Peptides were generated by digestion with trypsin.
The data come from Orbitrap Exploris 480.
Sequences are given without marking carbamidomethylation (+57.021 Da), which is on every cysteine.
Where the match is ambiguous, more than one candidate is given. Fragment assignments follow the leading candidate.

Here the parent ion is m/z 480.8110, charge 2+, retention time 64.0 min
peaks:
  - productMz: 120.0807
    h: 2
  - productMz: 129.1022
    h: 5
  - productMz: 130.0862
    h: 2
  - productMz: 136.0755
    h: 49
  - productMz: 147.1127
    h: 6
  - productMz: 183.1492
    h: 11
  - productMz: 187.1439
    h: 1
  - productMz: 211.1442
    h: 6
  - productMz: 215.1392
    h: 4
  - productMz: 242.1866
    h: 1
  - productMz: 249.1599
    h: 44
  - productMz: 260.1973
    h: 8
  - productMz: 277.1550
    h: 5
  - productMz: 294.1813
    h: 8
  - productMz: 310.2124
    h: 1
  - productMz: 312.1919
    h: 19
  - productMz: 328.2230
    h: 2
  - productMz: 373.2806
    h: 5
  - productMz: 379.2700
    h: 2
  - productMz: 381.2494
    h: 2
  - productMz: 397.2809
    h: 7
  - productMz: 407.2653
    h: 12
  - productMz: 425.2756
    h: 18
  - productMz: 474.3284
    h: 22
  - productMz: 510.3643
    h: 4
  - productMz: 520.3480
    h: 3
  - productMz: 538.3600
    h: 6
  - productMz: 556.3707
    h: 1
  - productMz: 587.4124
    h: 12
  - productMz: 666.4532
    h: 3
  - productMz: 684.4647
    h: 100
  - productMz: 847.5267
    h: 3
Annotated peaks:
147.1127  y1
260.1973  y2
373.2806  y3
474.3284  y4
587.4124  y5
684.4647  y6
847.5267  y7
277.1550  b2
129.1022  y1-H2O
130.0862  y1-NH3
242.1866  y2-H2O
666.4532  y6-H2O
249.1599  a2
183.1492  internal PI-CO
187.1439  internal IT-CO
211.1442  internal PI
215.1392  internal IT
294.1813  internal PIT-H2O
310.2124  internal ITI-H2O
312.1919  internal PIT
328.2230  internal ITI
425.2756  internal PITI
538.3600  internal PITIL
136.0755  Imm-Y
First choice: LYPITILK
Estimated confidence: almost certain
Calculated monoisotopic mass: 959.6056 Da; Error: +2.0 ppm; Intensity explained: 91%; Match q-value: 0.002; Precursor neutral mass: 959.607 Da; Residues whose order the peaks leave open: none